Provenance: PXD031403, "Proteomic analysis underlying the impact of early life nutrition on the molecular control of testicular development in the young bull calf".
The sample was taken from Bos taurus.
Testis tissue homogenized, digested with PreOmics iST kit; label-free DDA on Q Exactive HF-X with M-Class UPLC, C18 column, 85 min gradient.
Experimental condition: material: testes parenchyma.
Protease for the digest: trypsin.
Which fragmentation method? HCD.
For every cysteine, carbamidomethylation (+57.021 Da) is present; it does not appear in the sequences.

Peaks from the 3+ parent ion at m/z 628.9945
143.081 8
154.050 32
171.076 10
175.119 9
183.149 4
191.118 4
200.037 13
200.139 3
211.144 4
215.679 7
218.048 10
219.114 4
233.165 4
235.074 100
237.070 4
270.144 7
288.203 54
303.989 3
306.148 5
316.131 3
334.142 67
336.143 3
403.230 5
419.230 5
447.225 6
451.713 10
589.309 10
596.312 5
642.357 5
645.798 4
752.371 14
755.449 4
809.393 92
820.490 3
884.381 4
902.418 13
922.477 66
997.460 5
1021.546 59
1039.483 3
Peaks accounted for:
m/z 902.418: y7+
m/z 451.713: y7++
m/z 645.798: y11++
m/z 211.144: b2+
m/z 820.490: b9+
m/z 183.149: a2+
Candidate: LPLAISPAGYPCDHVFK
ID confidence: strong
PTMs: only the fixed ones | Backbone bonds with an ion: 4 of 16 | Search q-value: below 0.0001 | Protein: Tubulin tyrosine ligase like 12 (TTLL12, Q08E58) | Species: Bos taurus | Residues whose order the peaks leave open: L1-P2, L3-S6, P7-G9, P11-K17
Probable co-eluting peptide: SM[Oxidation]VLGYWDIR, charge 2, m/z 628.31; its peaks: y1+ 175.119, b2+ 235.074, y2+ 288.203, b3+ 334.142, y3+ 403.230, b4+ 447.225, y4+ 589.309, y5+ 752.371, y6+ 809.393, y7+ 922.477, y8+ 1021.546